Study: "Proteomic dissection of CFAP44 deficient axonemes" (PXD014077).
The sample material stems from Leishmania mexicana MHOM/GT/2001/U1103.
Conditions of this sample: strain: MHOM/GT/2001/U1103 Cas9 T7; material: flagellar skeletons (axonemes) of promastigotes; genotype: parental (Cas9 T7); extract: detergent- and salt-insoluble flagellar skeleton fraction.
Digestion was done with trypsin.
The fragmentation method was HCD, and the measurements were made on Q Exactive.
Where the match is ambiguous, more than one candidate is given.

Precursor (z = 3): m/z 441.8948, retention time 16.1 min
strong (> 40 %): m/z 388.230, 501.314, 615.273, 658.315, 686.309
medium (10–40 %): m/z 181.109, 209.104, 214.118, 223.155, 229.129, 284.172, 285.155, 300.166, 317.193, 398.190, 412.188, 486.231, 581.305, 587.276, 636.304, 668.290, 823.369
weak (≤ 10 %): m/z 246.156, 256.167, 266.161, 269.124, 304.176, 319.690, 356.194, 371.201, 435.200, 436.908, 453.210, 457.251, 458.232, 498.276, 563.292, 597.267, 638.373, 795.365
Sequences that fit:
  ERAEEAHLAAAR (0.90)
Mods: none | Chemical formula: C54H90N20O19 | Calculated monoisotopic mass: 1322.6691 Da | Matched intensity: 78% | Bonds covered: 7 of 11 | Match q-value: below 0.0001 | Protein match: Uncharacterized protein (LMXM_28_2830, E9B0A5) | Location: 744-755 | Protein's organism: Leishmania mexicana | Measured neutral mass: 1322.663 Da | Residues the ladder does not order: E1-E4, A11-R12
Peak identities: 181.109 AH-CO internal, 209.104 AH internal, 214.118 AAA internal, 229.129 y2-NH3, 246.156 y2, 256.167 LAA internal, 269.124 b2-NH3, 300.166 y3-NH3, 317.193 y3, 319.690 y6^2, 371.201 y4-NH3, 388.230 y4, 412.188 b7^2, 458.232 a4, 486.231 b4, 501.314 y5, 587.276 a5, 597.267 b5-H2O, 615.273 b5, 638.373 y6, 658.315 a6, 686.309 b6, 823.369 b7